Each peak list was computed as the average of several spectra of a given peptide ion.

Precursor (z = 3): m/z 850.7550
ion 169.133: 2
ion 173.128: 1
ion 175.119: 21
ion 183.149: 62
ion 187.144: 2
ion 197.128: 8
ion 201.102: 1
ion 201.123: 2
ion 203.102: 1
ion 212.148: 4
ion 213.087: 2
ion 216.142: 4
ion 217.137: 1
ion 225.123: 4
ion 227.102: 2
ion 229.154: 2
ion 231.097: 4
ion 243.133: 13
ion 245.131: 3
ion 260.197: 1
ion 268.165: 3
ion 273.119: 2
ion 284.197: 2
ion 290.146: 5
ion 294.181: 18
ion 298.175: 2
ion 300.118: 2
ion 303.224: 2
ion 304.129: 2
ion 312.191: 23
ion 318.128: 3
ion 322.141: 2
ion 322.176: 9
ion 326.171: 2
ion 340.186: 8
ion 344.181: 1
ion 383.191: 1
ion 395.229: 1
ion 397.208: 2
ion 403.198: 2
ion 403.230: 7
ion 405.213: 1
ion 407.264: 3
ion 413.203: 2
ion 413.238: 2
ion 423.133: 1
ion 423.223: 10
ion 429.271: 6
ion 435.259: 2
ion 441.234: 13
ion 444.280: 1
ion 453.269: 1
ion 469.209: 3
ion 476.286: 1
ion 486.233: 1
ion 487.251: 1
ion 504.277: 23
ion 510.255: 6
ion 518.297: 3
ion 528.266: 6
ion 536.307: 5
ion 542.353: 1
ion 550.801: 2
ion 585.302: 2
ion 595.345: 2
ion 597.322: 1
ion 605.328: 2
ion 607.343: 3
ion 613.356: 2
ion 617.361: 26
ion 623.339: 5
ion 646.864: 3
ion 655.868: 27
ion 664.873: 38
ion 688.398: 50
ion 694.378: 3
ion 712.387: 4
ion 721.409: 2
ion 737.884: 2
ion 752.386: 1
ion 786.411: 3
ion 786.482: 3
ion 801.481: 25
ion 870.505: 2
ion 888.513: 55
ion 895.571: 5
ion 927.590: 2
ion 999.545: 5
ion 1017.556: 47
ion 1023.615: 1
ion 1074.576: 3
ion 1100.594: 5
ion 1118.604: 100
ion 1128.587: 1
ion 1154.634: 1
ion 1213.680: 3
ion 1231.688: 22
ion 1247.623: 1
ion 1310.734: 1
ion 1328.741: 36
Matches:
- Y[+79.9663]AKLS[+79.9663]EKELPLTESLALTIDR: 55%
- YAKLS[+79.9663]EKELPLT[+79.9663]ESLALTIDR: 40%
- AY[+79.9663]KLS[+79.9663]EKELPLTESLALTIDR: 5%
Protein's organism: Escherichia coli
Identified fragments under the best match:
mz,ion
175.119,y1
290.146,y2
403.230,y3
504.277,y4
617.361,y5
688.398,y6
801.481,y7
888.513,y8
1017.556,y9
1118.604,y10
1231.688,y11
1328.741,y12
664.873,y12++
721.409,y13++
273.119,y2-NH3
487.251,y4-NH3
870.505,y8-H2O
999.545,y9-H2O
1100.594,y10-H2O
550.801,y10-H2O++
1213.680,y11-H2O
607.343,y11-H2O++
1310.734,y12-H2O
655.868,y12-H2O++
173.128,int SL-CO
201.123,int SL
203.102,int TE-CO
213.087,int TE-H2O
225.123,int EL-H2O
231.097,int TE
243.133,int EL
294.181,int PLT-H2O
300.118,int TES-H2O
312.191,int PLT
318.128,int TES
322.176,int ELP-H2O
326.171,int LTE-H2O
340.186,int ELP
344.181,int LTE
441.234,int PLTE
453.269,int ELPL
528.266,int PLTES

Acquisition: Source species: Escherichia coli. The data were collected using HCD fragmentation.